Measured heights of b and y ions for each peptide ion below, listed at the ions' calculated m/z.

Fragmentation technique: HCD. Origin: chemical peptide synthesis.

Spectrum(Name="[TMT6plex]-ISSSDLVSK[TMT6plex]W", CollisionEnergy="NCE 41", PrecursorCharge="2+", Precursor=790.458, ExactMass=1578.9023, peaks={343.254: (28, "b1"), 430.286: (14, "b2"), 517.318: (9, "b3"), 562.355: (17, "y2"), 604.350: (7, "b4"), 649.387: (31, "y3"), 688.414: (4, "b9++"), 719.377: (100, "b5"), 748.456: (11, "y4"), 832.461: (36, "b6"), 861.540: (13, "y5"), 931.530: (19, "b7"), 976.567: (3, "y6"), 1018.562: (6, "b8"), 1063.599: (3, "y7"), 1150.631: (3, "y8"), 1237.663: (10, "y9")})

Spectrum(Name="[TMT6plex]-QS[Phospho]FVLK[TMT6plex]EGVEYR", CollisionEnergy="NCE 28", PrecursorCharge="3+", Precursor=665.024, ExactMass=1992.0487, peaks={175.119: (18, "y1"), 338.182: (100, "y2"), 358.229: (11, "b1"), 467.225: (3, "y3"), 525.227: (11, "b2"), 555.311: (12, "y7++"), 611.853: (31, "y8++"), 621.357: (18, "b6++"), 623.315: (16, "y5"), 661.388: (16, "y9++"), 685.878: (31, "b7++"), 714.389: (3, "b8++"), 734.922: (55, "y10++"), 752.357: (5, "y6"), 763.923: (10, "b9++"), 771.364: (8, "b4"), 818.421: (4, "y11++"), 828.444: (61, "b10++"), 884.448: (3, "b5"), 909.976: (7, "b11++")})

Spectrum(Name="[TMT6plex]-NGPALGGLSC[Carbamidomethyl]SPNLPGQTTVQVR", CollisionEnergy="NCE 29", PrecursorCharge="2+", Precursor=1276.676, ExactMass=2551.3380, peaks={175.119: (27, "y1"), 344.213: (27, "b1"), 401.235: (18, "b2"), 402.246: (18, "y3"), 569.324: (27, "b4"), 682.409: (45, "b5"), 703.410: (9, "y6"), 739.430: (18, "b6"), 796.451: (9, "b7"), 909.536: (18, "b8"), 985.543: (100, "y9"), 996.568: (9, "b9"), 1098.627: (9, "y10"), 1156.598: (18, "b10"), 1243.630: (27, "b11"), 1309.722: (36, "y12"), 1396.754: (9, "y13"), 1454.726: (9, "b13"), 1556.785: (9, "y14"), 1567.810: (36, "b14"), 1643.817: (9, "y15"), 1870.944: (27, "y18")})

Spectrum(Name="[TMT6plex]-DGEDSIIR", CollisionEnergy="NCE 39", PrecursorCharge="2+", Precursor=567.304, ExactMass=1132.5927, peaks={175.119: (100, "y1"), 288.203: (9, "y2"), 345.197: (24, "b1"), 401.287: (4, "y3"), 402.219: (4, "b2"), 488.319: (91, "y4"), 531.261: (15, "b3"), 603.346: (13, "y5"), 646.288: (70, "b4"), 733.320: (59, "b5"), 789.410: (32, "y7"), 846.404: (34, "b6"), 959.488: (11, "b7")})

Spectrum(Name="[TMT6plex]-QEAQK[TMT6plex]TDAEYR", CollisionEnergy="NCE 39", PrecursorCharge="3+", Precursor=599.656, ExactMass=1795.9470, peaks={175.119: (37, "y1"), 338.182: (100, "y2"), 358.229: (19, "b1"), 487.271: (16, "b2"), 522.316: (9, "b5++"), 538.262: (43, "y4"), 556.301: (5, "y7++"), 558.308: (6, "b3"), 572.840: (6, "b6++"), 630.353: (77, "b7++"), 655.849: (15, "y9++"), 665.872: (23, "b8++"), 686.367: (6, "b4"), 720.370: (8, "y10++"), 730.393: (90, "b9++"), 811.925: (21, "b10++")})

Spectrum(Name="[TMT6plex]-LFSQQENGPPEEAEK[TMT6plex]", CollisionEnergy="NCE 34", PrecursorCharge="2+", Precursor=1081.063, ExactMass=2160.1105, peaks={343.254: (70, "b1"), 376.276: (100, "y1"), 490.323: (44, "b2"), 505.318: (31, "y2"), 576.355: (59, "y3"), 577.355: (47, "b3"), 705.413: (64, "b4"), 833.472: (44, "b5"), 931.493: (30, "y6"), 962.514: (42, "b6"), 1028.546: (84, "y7"), 1076.557: (62, "b7"), 1085.568: (77, "y8"), 1133.579: (49, "b8"), 1199.611: (35, "y9"), 1328.653: (28, "y10"), 1456.712: (30, "y11")})

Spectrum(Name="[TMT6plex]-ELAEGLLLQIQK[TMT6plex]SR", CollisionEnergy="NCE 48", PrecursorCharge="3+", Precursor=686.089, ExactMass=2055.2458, peaks={175.119: (24, "y1"), 262.151: (9, "y2"), 310.208: (2, "y3++"), 359.213: (76, "b1"), 374.237: (2, "y4++"), 430.779: (2, "y5++"), 472.297: (46, "b2"), 494.809: (2, "y6++"), 543.334: (44, "b3"), 551.351: (3, "y7++"), 607.893: (3, "y8++"), 619.409: (4, "y3"), 672.377: (33, "b4"), 692.945: (3, "y10++"), 729.398: (100, "b5"), 747.467: (8, "y4"), 757.467: (2, "y11++"), 842.482: (47, "b6"), 860.552: (10, "y5"), 955.566: (16, "b7"), 988.610: (11, "y6"), 1068.650: (4, "b8"), 1101.694: (8, "y7"), 1214.778: (5, "y8"), 1327.862: (1, "y9"), 1384.884: (2, "y10"), 1513.926: (2, "y11"), 1584.964: (1, "y12")})

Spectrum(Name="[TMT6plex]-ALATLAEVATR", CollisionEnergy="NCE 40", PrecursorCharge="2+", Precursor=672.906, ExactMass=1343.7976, peaks={175.119: (81, "y1"), 276.167: (11, "y2"), 301.207: (100, "b1"), 347.204: (12, "y3"), 414.291: (45, "b2"), 446.272: (46, "y4"), 485.328: (29, "b3"), 575.315: (4, "y5"), 586.376: (34, "b4"), 646.352: (8, "y6"), 699.460: (26, "b5"), 759.436: (6, "y7"), 770.497: (23, "b6"), 860.484: (10, "y8"), 899.540: (30, "b7"), 931.521: (16, "y9"), 998.608: (5, "b8"), 1044.605: (13, "y10"), 1069.646: (2, "b9")})

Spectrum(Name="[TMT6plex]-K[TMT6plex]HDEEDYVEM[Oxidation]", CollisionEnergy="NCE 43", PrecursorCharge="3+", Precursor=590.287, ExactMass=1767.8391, peaks={166.053: (23, "y1"), 294.218: (2, "b1++"), 295.096: (3, "y2"), 362.747: (4, "b2++"), 420.261: (28, "b3++"), 484.782: (7, "b4++"), 549.303: (9, "b5++"), 587.428: (3, "b1"), 606.817: (100, "b6++"), 688.348: (6, "b7++"), 1212.626: (2, "b6")})